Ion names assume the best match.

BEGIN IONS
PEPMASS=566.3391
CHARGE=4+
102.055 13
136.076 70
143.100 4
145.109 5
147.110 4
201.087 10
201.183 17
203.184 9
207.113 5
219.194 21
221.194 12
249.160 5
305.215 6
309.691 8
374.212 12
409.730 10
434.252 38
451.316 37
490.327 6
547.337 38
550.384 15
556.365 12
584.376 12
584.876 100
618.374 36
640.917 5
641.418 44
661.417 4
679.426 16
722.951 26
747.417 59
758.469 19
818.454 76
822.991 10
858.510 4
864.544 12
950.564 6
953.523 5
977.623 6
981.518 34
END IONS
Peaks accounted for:
mz,ion
451.316,y1
550.384,y2
679.426,y3
556.365,y4^2
584.876,y5^2
641.418,y6^2
722.951,y7^2
758.469,y8^2
822.991,y9^2
858.510,y10^2
434.252,b1
547.337,b2
618.374,b3
747.417,b4
818.454,b5
981.518,b6
661.417,y3-H2O
953.523,a6
201.087,int(AE)
490.327,int(GK[iTRAQ8plex])
102.055,E immonium
136.076,Y immonium
305.215,cleaved tag
Sequences that fit:
#1 [iTRAQ8plex]-EIAEAYLGK[iTRAQ8plex]EVK[iTRAQ8plex] (99%)
Chemical formula: C82[13C]21H172N23[15N]3O29
Precursor error: -5.6 ppm
Explained intensity: 82%
Order taken from the database: none

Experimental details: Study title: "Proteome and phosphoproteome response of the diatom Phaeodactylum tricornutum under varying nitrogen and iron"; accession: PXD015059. Species sampled: Phaeodactylum tricornutum. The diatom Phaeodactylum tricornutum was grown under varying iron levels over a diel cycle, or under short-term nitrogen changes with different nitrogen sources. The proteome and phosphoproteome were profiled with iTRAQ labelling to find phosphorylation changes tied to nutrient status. Conditions of this sample: material: cells; fraction: fraction 4. Instrument | LTQ Orbitrap Velos.